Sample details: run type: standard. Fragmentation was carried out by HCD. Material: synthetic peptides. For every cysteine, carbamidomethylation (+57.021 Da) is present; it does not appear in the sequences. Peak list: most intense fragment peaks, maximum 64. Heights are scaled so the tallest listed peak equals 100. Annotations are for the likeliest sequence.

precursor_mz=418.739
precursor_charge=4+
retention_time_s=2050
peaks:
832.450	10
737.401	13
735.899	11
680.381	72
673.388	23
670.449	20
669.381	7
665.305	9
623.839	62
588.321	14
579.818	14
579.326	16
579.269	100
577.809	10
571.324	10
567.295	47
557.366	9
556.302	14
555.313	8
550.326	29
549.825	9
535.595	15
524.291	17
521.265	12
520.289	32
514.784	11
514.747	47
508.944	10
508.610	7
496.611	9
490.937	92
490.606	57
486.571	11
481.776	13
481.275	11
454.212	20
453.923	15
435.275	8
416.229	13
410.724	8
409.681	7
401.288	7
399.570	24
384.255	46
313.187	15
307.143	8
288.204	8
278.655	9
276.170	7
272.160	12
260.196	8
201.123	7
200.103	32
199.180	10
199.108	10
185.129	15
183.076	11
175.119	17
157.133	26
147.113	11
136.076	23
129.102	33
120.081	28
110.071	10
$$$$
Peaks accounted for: 110.071 is imm(H) | 136.076 is imm(Y) | 157.133 is a2 | 175.119 is y1 | 185.129 is b2 | 278.655 is y4(2+) | 288.204 is y2 | 313.187 is b3 | 416.229 is y10(3+) | 453.923 is y11(3+) | 496.611 is y12(3+) | 520.289 is y13(3+) | 524.291 is y8(2+) | 556.302 is y4 | 588.321 is y9(2+) | 623.839 is y10(2+) | 669.381 is y5 | 680.381 is y11(2+) | 735.899 is y12-NH3(2+) | 832.450 is y6
Candidate: IAQLAQSKYLHMLR
Assignment confidence: 99%
Mods: none
Chemical formula: C75H126N22O19S
Calculated mass: 1670.9290 Da
Stretches of unproven order: S7-K8, H11-M12